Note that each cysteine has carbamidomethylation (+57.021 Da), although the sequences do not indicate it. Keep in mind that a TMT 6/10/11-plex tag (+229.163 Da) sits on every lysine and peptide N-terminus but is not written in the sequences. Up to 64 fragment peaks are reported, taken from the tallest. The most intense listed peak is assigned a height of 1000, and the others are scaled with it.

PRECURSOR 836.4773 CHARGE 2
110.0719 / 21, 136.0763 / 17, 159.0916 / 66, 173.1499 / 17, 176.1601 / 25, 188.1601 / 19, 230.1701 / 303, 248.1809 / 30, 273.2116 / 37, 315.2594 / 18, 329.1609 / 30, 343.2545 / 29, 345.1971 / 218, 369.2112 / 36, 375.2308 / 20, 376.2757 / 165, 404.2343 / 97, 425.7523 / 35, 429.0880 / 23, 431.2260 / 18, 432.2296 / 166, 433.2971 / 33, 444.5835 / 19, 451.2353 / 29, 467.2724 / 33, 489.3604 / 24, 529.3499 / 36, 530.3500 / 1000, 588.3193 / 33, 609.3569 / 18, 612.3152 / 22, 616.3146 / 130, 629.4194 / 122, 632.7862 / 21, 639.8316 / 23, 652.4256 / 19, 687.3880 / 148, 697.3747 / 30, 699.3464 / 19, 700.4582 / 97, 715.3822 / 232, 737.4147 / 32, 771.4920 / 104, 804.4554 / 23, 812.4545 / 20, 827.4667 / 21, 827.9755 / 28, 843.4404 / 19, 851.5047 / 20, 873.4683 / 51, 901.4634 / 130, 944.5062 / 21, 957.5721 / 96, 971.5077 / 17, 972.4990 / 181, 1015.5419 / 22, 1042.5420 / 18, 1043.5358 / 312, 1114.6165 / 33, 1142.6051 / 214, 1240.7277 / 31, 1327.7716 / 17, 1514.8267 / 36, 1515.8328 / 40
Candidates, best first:
* DSPSVWAAVPGK, 99%
Formula: C71[13C]8H124N16[15N]2O21; Mass error: +0.2 ppm; Intensity explained: 83%; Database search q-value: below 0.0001; Source protein: Profilin-1 (Pfn1, P62963); Protein's organism: Rattus norvegicus; Neutral mass: 1670.940 Da
Labelled peaks: 376.2757 = y1, 433.2971 = y2, 530.3500 = y3, 629.4194 = y4, 700.4582 = y5, 771.4920 = y6, 957.5721 = y7, 1240.7277 = y10, 345.1971 = b1, 432.2296 = b2, 616.3146 = b4, 715.3822 = b5, 901.4634 = b6, 972.4990 = b7, 1043.5358 = b8, 1142.6051 = b9, 697.3747 = b5-H2O, 404.2343 = a2, 588.3193 = a4, 687.3880 = a5, 873.4683 = a6, 944.5062 = a7, 1015.5419 = a8, 1114.6165 = a9, 827.4667 = parent-H2O²⁺, 329.1609 = internal WAA, 612.3152 = internal PSVWAA, 159.0916 = immonium W, 230.1701 = intact tag, 827.9755 = parent-H2O²⁺ 13C

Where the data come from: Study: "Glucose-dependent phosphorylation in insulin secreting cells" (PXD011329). The sample under study is from Rattus norvegicus. Enzymatic digestion was performed using trypsin. Mass spectrometer: LTQ Orbitrap Elite.